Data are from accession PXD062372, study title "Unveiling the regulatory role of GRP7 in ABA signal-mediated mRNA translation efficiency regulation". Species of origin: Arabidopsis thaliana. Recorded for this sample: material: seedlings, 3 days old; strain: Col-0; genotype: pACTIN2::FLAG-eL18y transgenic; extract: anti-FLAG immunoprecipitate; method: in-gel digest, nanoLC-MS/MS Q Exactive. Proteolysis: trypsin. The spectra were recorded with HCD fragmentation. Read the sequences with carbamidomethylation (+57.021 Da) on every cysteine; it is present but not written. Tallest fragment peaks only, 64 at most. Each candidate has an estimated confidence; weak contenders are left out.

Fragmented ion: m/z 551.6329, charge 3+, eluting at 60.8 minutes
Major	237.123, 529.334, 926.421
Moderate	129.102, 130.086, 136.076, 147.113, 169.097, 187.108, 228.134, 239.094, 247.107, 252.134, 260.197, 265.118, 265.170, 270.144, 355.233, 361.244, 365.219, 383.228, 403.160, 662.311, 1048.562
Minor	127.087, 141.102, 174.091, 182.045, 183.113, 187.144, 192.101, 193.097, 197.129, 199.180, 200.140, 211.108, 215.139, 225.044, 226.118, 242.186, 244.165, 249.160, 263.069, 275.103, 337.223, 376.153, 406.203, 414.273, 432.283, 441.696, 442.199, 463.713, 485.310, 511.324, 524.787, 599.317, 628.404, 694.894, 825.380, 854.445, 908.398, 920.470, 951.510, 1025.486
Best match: TYLNLPSDVVPATLK with a sodium ion in place of a proton (+21.982 Da) (unlocalised)
Est. probability: 90%
Other contenders: n/a
Neutral mass: 1651.877 Da
Annotated peaks:
129.102 y1-H2O
130.086 y1-NH3
136.076 immonium Y
141.102 int(PA-CO)
147.113 y1
169.097 int(PA)
187.144 int(TL-CO)
197.129 int(VP)
200.140 int(LN-CO)
215.139 int(TL)
228.134 int(LN)
237.123 a2
242.186 y2-H2O
247.107 b2-H2O
252.134 int(PAT-H2O)
260.197 y2
265.118 b2
265.170 y5²⁺
270.144 int(PAT)
355.233 y7-H2O²⁺
361.244 y3
383.228 int(PATL)
414.273 y4-H2O
432.283 y4
511.324 y5-H2O
524.787 y10²⁺
529.334 y5
628.404 y6
694.894 y13²⁺
926.421 b8
951.510 y9
1025.486 b9
1048.562 y10